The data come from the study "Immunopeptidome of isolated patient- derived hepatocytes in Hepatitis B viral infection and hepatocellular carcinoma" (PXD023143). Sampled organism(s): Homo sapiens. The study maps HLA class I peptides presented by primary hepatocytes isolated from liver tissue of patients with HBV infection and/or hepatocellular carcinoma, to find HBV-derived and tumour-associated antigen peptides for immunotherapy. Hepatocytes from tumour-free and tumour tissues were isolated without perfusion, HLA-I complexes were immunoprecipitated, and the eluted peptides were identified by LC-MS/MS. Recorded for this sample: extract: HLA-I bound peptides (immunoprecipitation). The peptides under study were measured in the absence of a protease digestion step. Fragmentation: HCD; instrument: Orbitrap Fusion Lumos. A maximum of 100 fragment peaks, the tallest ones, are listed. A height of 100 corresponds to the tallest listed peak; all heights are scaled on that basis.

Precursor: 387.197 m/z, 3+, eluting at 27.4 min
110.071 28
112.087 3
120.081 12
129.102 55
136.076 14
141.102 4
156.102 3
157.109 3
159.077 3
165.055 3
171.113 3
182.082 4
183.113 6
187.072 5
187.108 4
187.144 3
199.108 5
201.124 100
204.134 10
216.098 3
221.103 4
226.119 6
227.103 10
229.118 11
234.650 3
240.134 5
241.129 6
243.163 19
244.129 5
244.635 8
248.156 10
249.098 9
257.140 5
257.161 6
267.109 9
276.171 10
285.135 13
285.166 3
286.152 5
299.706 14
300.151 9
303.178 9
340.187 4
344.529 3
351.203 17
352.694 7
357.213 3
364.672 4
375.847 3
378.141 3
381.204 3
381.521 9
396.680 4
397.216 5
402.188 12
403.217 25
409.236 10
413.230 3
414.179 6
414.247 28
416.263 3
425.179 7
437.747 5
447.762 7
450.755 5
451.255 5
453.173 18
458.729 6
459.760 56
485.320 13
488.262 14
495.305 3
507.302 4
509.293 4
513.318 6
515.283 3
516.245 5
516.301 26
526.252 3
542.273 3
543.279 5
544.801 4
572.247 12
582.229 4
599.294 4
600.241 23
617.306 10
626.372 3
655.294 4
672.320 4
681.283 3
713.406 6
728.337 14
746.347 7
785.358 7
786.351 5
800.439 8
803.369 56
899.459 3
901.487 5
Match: KDLGEEHFKG [99%]
Elemental formula: C51H78N14O17 | Calculated mass: 1158.5669 Da | Intensity explained: 33% | Bond coverage: 8 of 9 | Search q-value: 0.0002 | Precursor neutral mass: 1158.569 Da
Assignments: 110.071 immonium H; 120.081 immonium F; 187.108 y2-NH3; 199.108 b4-NH3(2+); 204.134 y2; 226.119 b2-H2O; 227.103 b2-NH3; 244.129 b2; 244.635 y4(2+); 300.151 y5-H2O(2+); 340.187 b3-NH3; 351.203 y3; 357.213 b3; 364.672 y6-H2O(2+); 381.521 p-NH3(3+); 396.680 b7-NH3(2+); 402.188 y7(2+); 413.230 int HFK; 414.179 int EHF; 453.173 int GEEH; 458.729 y8(2+); 488.262 y4; 515.283 a5; 516.245 y9(2+); 526.252 b5-NH3; 542.273 int EHFK; 543.279 b5; 599.294 y5-H2O; 617.306 y5; 655.294 b6-NH3; 672.320 b6; 728.337 y6-H2O; 746.347 y6; 785.358 y7-H2O; 803.369 y7